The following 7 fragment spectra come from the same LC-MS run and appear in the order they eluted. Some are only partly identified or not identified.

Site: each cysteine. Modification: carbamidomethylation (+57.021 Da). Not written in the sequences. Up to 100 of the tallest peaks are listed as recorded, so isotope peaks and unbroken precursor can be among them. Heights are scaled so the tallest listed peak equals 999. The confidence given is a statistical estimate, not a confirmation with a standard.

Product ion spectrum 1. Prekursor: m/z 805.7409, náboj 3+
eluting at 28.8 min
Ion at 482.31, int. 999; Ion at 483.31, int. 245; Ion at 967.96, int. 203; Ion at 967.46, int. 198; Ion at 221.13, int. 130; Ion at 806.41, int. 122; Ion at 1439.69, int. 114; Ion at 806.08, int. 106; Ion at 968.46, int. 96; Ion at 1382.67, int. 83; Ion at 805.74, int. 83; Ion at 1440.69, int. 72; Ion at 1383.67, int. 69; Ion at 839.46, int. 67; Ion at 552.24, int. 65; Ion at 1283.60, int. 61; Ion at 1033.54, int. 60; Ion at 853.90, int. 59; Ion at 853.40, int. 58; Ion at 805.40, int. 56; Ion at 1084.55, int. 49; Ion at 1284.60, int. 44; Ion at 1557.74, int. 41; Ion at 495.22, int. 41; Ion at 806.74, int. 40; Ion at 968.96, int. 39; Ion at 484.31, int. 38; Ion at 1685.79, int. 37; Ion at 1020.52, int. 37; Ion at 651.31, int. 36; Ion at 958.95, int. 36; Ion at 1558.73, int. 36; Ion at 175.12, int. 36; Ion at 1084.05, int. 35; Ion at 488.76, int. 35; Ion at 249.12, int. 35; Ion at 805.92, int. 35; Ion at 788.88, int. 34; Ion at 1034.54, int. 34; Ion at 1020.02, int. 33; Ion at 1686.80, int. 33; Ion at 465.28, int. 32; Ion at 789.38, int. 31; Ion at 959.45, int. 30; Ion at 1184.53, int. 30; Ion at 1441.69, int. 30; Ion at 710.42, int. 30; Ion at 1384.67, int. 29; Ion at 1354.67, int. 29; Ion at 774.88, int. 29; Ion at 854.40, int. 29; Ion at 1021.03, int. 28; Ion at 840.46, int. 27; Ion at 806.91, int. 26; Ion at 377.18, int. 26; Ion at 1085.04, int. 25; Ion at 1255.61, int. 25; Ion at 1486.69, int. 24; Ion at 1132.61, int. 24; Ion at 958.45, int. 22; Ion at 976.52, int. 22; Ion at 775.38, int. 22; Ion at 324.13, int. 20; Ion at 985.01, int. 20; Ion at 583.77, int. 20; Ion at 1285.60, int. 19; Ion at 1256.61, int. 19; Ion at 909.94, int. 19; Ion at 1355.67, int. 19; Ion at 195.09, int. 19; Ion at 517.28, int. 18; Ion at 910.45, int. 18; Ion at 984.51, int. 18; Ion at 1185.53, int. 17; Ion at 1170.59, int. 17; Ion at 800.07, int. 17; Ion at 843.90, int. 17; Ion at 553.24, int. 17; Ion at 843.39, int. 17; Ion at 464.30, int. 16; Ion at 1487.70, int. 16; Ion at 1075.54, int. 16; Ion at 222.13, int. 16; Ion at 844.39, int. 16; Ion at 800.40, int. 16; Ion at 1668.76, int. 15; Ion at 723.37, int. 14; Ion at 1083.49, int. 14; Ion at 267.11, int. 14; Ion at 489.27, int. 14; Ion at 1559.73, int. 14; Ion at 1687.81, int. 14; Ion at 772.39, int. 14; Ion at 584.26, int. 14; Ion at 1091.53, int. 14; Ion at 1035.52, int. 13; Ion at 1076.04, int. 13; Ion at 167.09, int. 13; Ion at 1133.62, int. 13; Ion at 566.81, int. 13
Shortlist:
* FSVSATSQSTSLSIFPITIADDK | 0.15
* WESVEPM[Oxidation]NTERFRHGVAVVR | 0.15
Marked peaks (best match): 566.81 y10^2; 800.07 precursor-NH3^3; 800.40 precursor-NH3^3+i; 1083.49 b11; 1132.61 y10; 1255.61 a13; 1256.61 a13+i; 1283.60 b13; 1284.60 b13+i; 1285.60 b13+2i

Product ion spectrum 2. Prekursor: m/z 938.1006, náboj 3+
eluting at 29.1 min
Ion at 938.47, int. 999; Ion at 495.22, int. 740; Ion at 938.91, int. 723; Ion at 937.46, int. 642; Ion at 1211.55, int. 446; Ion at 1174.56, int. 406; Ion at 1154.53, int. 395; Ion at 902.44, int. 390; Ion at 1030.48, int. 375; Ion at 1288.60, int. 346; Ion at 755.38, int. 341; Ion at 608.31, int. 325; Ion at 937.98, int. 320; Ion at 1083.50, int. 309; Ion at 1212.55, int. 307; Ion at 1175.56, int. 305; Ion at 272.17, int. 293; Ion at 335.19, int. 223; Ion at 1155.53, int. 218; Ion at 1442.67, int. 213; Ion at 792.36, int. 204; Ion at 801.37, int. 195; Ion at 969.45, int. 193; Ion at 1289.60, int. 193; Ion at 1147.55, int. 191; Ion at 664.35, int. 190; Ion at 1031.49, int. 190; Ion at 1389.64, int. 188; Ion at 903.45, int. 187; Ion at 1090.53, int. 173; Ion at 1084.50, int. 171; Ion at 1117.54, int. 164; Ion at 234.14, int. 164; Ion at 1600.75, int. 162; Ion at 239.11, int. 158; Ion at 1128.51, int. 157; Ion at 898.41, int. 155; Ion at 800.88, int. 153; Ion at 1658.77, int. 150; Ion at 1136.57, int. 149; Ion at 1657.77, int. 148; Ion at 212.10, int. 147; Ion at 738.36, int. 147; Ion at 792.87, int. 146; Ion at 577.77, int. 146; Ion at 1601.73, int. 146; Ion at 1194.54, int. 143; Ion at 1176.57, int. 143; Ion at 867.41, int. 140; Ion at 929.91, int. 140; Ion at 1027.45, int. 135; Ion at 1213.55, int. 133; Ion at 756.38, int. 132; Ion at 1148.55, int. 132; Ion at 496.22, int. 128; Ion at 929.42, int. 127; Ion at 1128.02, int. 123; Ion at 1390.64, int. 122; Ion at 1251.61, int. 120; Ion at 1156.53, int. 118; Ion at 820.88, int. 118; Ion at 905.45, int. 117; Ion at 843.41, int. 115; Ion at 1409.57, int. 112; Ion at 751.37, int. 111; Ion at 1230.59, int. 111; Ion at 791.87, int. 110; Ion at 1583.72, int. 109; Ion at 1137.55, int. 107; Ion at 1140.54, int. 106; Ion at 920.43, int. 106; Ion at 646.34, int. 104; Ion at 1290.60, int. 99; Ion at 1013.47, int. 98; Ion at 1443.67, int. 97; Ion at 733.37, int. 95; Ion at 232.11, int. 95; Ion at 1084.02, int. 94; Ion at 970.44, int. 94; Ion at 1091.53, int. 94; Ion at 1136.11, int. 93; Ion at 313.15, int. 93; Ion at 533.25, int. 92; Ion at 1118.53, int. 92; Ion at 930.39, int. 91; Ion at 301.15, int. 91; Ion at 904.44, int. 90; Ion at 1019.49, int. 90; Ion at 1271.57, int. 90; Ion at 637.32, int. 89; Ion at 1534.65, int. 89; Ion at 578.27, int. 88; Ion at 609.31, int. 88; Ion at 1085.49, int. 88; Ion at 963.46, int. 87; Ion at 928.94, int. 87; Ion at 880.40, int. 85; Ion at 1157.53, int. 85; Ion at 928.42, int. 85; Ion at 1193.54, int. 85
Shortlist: no reliable match

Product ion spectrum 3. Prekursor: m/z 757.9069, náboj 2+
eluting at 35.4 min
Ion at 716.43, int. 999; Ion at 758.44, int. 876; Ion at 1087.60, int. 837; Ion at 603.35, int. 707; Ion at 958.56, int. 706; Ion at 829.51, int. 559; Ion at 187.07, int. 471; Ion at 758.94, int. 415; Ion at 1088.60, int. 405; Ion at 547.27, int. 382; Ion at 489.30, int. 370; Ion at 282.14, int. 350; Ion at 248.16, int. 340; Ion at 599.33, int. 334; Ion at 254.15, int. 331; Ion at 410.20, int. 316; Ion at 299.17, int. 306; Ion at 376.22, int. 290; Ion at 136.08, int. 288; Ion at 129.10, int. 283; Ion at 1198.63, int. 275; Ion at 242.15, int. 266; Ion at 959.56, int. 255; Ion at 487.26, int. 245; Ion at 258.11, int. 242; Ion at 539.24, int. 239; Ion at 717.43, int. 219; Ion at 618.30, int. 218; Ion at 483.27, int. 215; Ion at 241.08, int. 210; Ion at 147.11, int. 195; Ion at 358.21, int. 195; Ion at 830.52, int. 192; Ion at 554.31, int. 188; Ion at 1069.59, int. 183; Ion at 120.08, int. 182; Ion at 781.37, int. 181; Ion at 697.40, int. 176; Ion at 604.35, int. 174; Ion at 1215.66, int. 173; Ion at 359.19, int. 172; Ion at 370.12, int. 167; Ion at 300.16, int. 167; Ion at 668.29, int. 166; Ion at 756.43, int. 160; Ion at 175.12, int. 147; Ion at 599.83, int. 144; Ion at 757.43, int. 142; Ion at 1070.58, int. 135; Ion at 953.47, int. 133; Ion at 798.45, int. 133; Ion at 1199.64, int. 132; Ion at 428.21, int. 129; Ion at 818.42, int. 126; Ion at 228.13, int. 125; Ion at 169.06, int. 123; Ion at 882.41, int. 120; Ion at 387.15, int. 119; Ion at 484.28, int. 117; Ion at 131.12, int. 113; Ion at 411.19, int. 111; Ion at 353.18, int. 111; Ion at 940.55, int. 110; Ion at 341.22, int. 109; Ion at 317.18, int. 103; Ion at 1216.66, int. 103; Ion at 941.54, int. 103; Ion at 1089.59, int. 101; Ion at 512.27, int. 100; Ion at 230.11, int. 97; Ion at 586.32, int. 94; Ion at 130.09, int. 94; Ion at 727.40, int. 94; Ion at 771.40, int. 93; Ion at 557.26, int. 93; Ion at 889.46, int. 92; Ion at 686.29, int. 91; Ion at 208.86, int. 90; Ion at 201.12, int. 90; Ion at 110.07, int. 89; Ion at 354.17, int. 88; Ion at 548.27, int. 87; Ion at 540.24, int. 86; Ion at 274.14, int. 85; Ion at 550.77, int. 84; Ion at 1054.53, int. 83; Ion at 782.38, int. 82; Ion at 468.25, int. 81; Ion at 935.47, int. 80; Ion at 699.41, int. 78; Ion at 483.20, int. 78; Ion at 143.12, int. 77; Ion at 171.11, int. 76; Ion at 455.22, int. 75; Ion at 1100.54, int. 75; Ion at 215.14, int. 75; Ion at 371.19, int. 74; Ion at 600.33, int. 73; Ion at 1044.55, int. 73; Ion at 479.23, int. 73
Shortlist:
* ELANEKNQISQIK | 0.30
Marked peaks: 129.10 y1-H2O; 130.09 y1-NH3; 147.11 y1; 215.14 a2; 299.17 internal LAN; 410.20 b4-H2O; 428.21 b4; 455.22 b8-H2O^2; 539.24 b5-H2O; 557.26 b5; 699.41 y6-NH3; 716.43 y6; 717.43 y6+i; 940.55 y8-H2O; 941.54 y8-NH3; 958.56 y8; 959.56 y8+i; 1069.59 y9-H2O; 1070.58 y9-NH3; 1087.60 y9; 1088.60 y9+i

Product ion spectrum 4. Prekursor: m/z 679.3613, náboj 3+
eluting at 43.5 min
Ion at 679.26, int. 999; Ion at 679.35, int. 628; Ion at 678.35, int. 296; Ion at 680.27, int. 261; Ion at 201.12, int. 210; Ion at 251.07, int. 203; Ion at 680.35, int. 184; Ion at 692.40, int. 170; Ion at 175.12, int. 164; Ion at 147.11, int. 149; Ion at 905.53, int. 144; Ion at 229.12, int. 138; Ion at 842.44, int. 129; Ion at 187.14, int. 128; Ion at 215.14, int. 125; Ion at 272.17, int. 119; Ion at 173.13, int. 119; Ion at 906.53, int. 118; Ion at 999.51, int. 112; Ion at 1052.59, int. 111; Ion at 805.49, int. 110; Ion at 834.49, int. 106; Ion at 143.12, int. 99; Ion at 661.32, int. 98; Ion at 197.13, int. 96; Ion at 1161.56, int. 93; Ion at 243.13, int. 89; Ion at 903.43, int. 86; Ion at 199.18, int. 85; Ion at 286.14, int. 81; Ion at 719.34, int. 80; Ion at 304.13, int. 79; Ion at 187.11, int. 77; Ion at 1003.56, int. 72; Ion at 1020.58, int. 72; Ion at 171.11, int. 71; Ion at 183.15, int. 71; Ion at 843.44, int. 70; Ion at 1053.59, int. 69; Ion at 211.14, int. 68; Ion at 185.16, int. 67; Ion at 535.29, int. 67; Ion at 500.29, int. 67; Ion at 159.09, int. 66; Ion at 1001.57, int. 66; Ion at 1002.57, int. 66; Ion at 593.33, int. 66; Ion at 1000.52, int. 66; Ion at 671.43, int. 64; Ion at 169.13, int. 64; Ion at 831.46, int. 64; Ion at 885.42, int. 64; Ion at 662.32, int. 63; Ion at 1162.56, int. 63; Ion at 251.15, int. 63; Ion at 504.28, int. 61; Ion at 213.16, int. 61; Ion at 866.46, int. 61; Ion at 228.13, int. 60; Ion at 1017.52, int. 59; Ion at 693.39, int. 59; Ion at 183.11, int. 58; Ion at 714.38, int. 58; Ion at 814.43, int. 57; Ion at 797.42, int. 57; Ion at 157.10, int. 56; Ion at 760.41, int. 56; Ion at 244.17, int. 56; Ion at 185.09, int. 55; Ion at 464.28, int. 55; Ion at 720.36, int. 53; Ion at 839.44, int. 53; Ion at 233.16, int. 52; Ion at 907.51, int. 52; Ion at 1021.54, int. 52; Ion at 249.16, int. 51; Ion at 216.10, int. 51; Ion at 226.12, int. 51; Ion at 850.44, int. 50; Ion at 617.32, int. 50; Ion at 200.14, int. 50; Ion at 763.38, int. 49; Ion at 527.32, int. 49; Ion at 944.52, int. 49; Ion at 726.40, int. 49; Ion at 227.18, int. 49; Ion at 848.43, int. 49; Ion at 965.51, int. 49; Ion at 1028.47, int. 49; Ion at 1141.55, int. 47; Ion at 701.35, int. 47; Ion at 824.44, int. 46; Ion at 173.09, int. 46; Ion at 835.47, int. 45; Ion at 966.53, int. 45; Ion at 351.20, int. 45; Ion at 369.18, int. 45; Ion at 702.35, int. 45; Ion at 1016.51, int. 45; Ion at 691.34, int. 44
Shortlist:
* SKNEM[Oxidation]LPSINTLVELGFK | 0.95
Formula: C90H150N22O29S
Precursor mass error: -1.9 ppm
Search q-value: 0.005
Marked peaks: 147.11 y1; 351.20 y3; 464.28 y4; 593.33 y5; 691.34 a6; 692.40 y6; 719.34 b6; 805.49 y7; 885.42 b8-H2O; 903.43 b8; 966.53 y17-NH3^2; 1002.57 y9-H2O; 1003.56 y9-NH3; 1016.51 b9; 1020.58 y9

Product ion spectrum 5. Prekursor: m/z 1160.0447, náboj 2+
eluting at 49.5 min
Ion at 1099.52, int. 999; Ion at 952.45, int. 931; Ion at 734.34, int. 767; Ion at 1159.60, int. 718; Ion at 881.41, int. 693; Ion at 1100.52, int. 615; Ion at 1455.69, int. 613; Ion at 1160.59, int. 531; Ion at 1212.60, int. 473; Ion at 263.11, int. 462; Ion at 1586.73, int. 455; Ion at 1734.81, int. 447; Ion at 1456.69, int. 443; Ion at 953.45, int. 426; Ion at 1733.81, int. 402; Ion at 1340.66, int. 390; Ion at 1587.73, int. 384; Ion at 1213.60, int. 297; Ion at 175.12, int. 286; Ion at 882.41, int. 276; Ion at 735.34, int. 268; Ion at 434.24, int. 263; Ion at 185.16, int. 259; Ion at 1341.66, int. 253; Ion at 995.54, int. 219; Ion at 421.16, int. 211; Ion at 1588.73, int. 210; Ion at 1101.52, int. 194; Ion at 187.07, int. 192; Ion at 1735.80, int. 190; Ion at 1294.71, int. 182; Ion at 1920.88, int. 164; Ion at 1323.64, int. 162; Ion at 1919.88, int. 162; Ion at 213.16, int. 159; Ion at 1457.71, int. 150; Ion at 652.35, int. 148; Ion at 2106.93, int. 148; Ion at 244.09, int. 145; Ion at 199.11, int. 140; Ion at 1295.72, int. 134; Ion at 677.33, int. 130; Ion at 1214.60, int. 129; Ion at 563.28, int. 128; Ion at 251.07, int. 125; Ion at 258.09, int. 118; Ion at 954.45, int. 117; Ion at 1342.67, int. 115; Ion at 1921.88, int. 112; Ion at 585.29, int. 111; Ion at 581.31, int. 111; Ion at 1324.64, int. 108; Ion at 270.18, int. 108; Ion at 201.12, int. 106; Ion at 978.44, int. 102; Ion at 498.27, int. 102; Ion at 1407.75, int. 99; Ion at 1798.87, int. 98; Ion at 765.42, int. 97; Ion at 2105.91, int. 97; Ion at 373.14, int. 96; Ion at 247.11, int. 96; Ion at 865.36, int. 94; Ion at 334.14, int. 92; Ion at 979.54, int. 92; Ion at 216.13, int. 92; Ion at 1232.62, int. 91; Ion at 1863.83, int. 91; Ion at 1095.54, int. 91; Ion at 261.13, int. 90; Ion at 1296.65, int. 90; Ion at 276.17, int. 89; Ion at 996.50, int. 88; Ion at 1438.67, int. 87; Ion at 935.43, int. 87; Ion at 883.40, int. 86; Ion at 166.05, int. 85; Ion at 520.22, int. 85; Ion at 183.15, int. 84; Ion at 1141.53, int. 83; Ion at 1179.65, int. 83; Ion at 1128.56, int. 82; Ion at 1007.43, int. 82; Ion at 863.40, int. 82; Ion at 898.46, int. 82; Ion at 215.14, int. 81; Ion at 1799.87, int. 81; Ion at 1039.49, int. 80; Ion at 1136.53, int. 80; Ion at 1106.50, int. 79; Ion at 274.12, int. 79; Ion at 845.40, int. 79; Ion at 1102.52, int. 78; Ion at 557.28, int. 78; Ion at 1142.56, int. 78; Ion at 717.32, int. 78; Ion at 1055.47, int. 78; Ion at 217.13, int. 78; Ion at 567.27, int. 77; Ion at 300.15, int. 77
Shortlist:
* LVGEGEFMDQLFAFGNEGTTR selected as M+1 | 0.90
Formula: C102H152N26O34S
Marked peaks: 175.12 y1; 185.16 a2; 187.07 internal GE; 213.16 b2; 244.09 internal DQ; 270.18 b3; 276.17 y2; 334.14 internal GEF; 373.14 internal GEGE; 434.24 y4; 563.28 y5; 567.27 b6-H2O; 585.29 b6; 677.33 y6; 717.32 y7-NH3; 734.34 y7; 735.34 y7+i; 863.40 b8; 881.41 y8; 882.41 y8+i; 935.43 y9-NH3; 952.45 y9; 953.45 y9+i; 954.45 y9+2i; 1099.52 y10; 1100.52 y10+i; 1101.52 y10+2i; 1102.52 y10+3i; 1212.60 y11; 1213.60 y11+i; 1214.60 y11+2i; 1323.64 y12-NH3; 1324.64 y12-NH3+i; 1340.66 y12; 1341.66 y12+i; 1342.67 y12+2i; 1438.67 y13-NH3; 1455.69 y13; 1456.69 y13+i; 1457.71 y13+2i; 1586.73 y14; 1587.73 y14+i; 1588.73 y14+2i; 1733.81 y15; 1734.81 y15+i; 1919.88 y17; 1920.88 y17+i; 1921.88 y17+2i; 2105.91 y19; 2106.93 y19+i

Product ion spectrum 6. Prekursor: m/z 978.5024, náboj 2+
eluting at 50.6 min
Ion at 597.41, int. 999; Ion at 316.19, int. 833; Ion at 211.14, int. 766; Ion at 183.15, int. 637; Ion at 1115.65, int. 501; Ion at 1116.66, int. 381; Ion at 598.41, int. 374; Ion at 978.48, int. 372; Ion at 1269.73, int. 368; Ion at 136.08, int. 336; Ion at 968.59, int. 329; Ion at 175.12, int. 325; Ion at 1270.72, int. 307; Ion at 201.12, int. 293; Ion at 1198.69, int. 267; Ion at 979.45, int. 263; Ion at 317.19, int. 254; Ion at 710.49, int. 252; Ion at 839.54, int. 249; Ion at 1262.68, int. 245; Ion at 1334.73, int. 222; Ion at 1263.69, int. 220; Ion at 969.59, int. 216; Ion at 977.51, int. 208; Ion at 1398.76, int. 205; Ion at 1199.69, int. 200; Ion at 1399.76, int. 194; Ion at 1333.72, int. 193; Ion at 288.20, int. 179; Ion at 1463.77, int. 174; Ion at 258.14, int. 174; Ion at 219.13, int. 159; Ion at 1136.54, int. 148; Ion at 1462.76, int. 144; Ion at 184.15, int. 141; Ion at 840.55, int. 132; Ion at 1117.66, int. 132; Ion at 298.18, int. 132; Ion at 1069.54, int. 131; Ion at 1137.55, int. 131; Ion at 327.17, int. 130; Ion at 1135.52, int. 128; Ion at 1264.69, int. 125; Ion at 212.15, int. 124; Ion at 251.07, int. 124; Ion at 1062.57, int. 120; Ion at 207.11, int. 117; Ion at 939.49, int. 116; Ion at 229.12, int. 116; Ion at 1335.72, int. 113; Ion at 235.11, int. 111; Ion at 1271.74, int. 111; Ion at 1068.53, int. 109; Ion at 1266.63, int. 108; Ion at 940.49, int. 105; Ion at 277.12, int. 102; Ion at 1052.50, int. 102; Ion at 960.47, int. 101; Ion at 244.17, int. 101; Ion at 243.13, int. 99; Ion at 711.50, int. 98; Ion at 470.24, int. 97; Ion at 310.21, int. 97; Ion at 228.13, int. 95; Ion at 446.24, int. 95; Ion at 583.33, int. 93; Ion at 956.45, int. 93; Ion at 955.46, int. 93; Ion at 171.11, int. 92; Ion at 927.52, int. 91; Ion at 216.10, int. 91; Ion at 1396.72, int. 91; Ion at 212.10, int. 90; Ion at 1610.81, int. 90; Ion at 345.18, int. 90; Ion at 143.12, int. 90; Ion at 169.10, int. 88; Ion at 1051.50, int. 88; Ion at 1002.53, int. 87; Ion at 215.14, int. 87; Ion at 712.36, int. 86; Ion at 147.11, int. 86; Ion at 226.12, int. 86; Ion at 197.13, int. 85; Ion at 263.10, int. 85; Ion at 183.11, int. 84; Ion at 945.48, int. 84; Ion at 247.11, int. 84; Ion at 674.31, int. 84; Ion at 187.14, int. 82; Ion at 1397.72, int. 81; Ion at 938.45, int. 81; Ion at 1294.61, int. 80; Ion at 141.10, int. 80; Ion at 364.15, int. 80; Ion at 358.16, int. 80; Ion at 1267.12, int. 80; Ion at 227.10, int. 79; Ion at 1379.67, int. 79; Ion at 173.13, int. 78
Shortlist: unassigned
Some peaks fit a peptide that may have been co-isolated: SGLSFEAM[Oxidation]FEEIPLVIR, charge 2, m/z 977.51; its peaks: 175.12 y1; 258.14 b3; 288.20 y2; 345.18 b4; 597.41 y5; 710.49 y6; 1115.65 y9; 1262.68 y10; 1333.72 y11; 1462.76 y12

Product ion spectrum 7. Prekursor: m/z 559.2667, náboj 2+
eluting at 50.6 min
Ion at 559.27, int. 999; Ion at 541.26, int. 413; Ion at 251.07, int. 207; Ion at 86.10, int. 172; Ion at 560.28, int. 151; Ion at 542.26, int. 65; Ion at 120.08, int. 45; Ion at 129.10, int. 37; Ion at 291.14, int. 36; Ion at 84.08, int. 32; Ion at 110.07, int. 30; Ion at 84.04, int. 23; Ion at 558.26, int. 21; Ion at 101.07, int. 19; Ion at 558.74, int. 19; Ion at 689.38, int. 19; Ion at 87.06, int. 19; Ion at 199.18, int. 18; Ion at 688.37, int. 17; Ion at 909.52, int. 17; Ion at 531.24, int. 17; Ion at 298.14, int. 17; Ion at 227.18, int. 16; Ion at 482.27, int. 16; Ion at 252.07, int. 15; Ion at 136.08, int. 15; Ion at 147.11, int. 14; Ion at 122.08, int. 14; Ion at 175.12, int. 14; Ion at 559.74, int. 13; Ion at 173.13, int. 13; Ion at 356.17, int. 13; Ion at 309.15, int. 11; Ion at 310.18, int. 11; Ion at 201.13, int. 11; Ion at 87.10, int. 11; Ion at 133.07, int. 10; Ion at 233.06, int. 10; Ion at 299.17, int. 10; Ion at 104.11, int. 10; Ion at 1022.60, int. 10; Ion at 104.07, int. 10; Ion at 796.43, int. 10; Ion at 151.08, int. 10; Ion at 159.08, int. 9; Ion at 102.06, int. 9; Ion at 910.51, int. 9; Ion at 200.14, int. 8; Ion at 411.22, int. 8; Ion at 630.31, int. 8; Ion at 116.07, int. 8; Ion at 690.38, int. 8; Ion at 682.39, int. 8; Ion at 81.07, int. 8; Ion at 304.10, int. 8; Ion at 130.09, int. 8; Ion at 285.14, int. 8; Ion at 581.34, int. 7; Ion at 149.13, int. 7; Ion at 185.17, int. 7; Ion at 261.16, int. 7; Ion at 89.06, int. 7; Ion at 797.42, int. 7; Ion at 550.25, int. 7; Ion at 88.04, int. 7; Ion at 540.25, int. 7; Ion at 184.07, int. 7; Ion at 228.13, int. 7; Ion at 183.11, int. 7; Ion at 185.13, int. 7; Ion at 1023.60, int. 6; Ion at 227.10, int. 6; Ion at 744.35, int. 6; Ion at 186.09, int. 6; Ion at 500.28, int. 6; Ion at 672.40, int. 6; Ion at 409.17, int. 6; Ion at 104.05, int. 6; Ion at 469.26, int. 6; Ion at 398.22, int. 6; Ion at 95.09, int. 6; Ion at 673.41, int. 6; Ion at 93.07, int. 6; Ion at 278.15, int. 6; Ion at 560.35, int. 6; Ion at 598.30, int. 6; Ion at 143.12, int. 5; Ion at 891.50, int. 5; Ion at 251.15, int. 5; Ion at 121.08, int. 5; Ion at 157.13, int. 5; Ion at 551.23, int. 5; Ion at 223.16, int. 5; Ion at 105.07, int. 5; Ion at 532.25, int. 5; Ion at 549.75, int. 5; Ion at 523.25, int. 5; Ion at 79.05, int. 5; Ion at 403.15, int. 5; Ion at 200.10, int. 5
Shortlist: unidentified

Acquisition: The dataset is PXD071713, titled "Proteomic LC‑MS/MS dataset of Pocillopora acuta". Taxonomy: Pocillopora acuta. Experimental condition: material: whole larvae (pool of 10); time: planula larva. Protease used: trypsin. The peptide ions were fragmented by HCD; the mass spectrometer was Q Exactive HF.